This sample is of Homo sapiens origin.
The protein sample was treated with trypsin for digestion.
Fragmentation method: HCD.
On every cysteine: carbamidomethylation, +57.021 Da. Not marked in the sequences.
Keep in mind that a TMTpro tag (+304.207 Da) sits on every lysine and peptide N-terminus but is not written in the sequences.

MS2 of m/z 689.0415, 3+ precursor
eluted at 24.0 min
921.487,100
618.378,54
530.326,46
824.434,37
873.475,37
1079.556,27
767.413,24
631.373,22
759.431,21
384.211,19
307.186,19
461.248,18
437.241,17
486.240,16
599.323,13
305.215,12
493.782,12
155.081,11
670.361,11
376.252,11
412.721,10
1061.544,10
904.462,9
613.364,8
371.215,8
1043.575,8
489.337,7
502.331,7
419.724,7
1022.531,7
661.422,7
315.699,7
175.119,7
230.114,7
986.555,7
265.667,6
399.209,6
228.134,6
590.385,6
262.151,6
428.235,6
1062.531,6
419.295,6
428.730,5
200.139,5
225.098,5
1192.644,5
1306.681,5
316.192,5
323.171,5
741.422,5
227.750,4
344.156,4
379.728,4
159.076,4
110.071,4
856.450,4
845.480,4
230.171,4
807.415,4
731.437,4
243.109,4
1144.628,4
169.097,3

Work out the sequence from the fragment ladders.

For the precursor at m/z 689.0415 in charge state 3+, the neutral mass is 2064.103 Da.

y ladder, read from the C-terminal end, beginning with water plus a proton (19.018):
y1 175.119: +156.101 = R
y2 262.151: +87.032 = S
y3 399.209: +137.058 = H
y4 486.240: +87.031 = S
y5 599.323: +113.083 = L/I
y6 670.361: +71.038 = A
y7 767.413: +97.052 = P
y8 824.434: +57.021 = G
y9 921.487: +97.053 = P
y10 1022.531: +101.044 = T
y11 1079.556: +57.025 = G
y12 1192.644: +113.088 = L/I
y13 1306.681: +114.037 = N
Whole peptide (MH+) minus the last y ion: 758.43 = an unassigned stretch

b ions in order from the N-terminus, measured from a proton (1.007):
b2 530.326: +529.319 = a gap that fits P + Q, after taking off the terminal +304.21 (order open)
b3 631.373: +101.047 = T
b4 759.431: +128.058 = Q
b5 873.475: +114.044 = N
b6 986.555: +113.080 = L/I
b7 1043.575: +57.020 = G
b8 1144.628: +101.053 = T

These steps get as far as <529.319>TQNLGTPGPALSHSR, leaving the gaps open. Each L may be isoleucine.

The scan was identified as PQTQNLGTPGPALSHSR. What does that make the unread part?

529.319 Da is [+304.2071]-PQ, whose residues add up to 529.318.
Total: 2064.104 Da calculated, 2064.103 Da from the precursor.

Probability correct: 99%
Labelled peaks: 110.071 = immonium H, 155.081 = int(PG), 159.076 = int(GT), 169.097 = int(PA), 175.119 = y1, 200.139 = int(NL-CO), 225.098 = int(SH), 228.134 = int(NL), 230.114 = int(QT), 243.109 = int(QN), 262.151 = y2, 305.215 = whole tag, 323.171 = int(PGPA), 344.156 = int(TQN), 384.211 = y7++, 399.209 = y3, 412.721 = y8++, 461.248 = y9++, 486.240 = y4, 502.331 = a2, 530.326 = b2, 599.323 = y5, 613.364 = b3-H2O, 631.373 = b3, 670.361 = y6, 731.437 = a4, 741.422 = b4-H2O, 759.431 = b4, 767.413 = y7, 807.415 = y8-NH3, 824.434 = y8, 845.480 = a5, 856.450 = b5-NH3, 873.475 = b5, 904.462 = y9-NH3, 921.487 = y9, 986.555 = b6, 1022.531 = y10, 1043.575 = b7, 1061.544 = y11-H2O, 1062.531 = y11-NH3, 1079.556 = y11, 1144.628 = b8, 1192.644 = y12, 1306.681 = y13